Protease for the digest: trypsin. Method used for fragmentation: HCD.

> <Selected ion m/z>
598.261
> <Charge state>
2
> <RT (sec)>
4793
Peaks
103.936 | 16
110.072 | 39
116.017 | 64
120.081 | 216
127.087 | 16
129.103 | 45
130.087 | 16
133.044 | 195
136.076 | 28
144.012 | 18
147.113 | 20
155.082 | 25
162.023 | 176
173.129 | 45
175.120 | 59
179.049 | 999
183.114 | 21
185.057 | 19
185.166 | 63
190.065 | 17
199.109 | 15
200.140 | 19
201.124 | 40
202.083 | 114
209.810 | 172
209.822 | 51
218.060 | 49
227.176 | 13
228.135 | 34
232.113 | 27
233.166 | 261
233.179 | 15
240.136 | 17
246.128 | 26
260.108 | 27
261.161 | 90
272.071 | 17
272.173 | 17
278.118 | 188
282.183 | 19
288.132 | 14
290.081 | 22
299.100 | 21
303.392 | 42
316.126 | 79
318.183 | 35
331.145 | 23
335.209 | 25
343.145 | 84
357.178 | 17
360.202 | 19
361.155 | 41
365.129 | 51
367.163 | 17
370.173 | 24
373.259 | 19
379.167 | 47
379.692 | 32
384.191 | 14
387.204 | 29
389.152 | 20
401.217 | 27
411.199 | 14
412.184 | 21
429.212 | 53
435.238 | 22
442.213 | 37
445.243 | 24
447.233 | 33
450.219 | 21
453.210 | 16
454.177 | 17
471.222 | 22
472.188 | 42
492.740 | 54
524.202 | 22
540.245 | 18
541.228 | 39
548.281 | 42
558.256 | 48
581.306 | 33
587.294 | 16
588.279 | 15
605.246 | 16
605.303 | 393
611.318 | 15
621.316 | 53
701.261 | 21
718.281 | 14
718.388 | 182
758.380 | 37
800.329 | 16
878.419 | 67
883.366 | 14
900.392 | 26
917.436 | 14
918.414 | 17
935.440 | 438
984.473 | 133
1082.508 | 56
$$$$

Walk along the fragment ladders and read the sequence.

Precursor m/z 598.261 at 2+ works out to 1194.507 Da neutral mass.

y ladder from the C-terminus, baseline water + proton = 19.018:
y1 179.049: +160.031 = C(+57.02)
y2 278.118: +99.069 = V
y3 379.167: +101.049 = T
MH+ minus the last y ion: 816.35 = unidentified residues

The b-ion series, read from the N-terminus, with a start of 1.007 (one proton):
b2 202.083: +201.076 = a gap that could be N + S
b3 316.126: +114.043 = N
b4 429.212: +113.086 = L/I
b5 558.256: +129.044 = E
b6 718.281: +160.025 = C(+57.02)

The complement of y 379.167 lies 99.07 from b 718.281: V

From these steps alone: {201.076}NLEC(cam)VTVC(cam). Each L may be isoleucine.

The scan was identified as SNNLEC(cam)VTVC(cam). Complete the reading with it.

SN accounts for the 201.076 gap (calc. 201.075).
The whole peptide comes to 1194.501 Da, against 1194.507 measured.

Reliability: 99%
Assigned peaks:
| m/z | ion |
|---|---|
| 133.04 | immonium C(cam) |
| 179.05 | y1+ |
| 185.06 | b2-NH3+ |
| 202.08 | b2+ |
| 260.11 | y2-H2O+ |
| 278.12 | y2+ |
| 288.13 | a3+ |
| 299.10 | b3-NH3+ |
| 316.13 | b3+ |
| 357.18 | internal-NLE |
| 361.16 | y3-H2O+ |
| 379.17 | y3+ |
| 389.15 | internal-EC(cam)V |
| 401.22 | a4+ |
| 411.20 | b4-H2O+ |
| 412.18 | b4-NH3+ |
| 429.21 | b4+ |
| 471.22 | internal-NNLE |
| 540.25 | b5-H2O+ |
| 541.23 | b5-NH3+ |
| 558.26 | b5+ |
| 701.26 | b6-NH3+ |
| 718.28 | b6+ |
| 800.33 | b7-NH3+ |
| 900.39 | b8-H2O+ |